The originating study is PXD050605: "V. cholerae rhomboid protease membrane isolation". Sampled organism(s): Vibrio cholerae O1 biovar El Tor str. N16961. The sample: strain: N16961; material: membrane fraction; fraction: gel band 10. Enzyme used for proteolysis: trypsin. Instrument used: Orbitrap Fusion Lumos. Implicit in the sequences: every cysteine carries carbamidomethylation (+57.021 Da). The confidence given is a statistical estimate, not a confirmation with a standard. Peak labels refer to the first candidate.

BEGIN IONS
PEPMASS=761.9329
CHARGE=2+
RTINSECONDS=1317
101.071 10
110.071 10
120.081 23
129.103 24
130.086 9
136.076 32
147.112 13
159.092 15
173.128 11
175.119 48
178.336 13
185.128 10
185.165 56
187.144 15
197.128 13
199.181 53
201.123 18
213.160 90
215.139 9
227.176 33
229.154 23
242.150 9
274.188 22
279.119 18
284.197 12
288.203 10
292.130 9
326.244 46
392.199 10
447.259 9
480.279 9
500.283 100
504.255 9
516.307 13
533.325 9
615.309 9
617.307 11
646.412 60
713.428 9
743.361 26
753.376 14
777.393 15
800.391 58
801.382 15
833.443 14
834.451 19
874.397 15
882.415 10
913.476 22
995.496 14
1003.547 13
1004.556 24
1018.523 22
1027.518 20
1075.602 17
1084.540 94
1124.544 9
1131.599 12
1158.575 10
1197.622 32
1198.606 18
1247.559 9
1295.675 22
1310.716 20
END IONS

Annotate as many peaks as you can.
175.119 (y1) | 274.188 (y2) | 500.283 (y4) | 615.309 (y5) | 800.391 (y7) | 913.476 (y8) | 1027.518 (y9) | 1084.540 (y10) | 1197.622 (y11) | 1310.716 (y12) | 213.160 (b2) | 326.244 (b3) | 185.165 (a2) | 199.181 (internal-IL-CO) | 227.176 (internal-IL) | 284.197 (internal-LIG) | 101.071 (Imm-Q)

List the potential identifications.
#1 VILIGNLGQDPEVR (prob. 99%)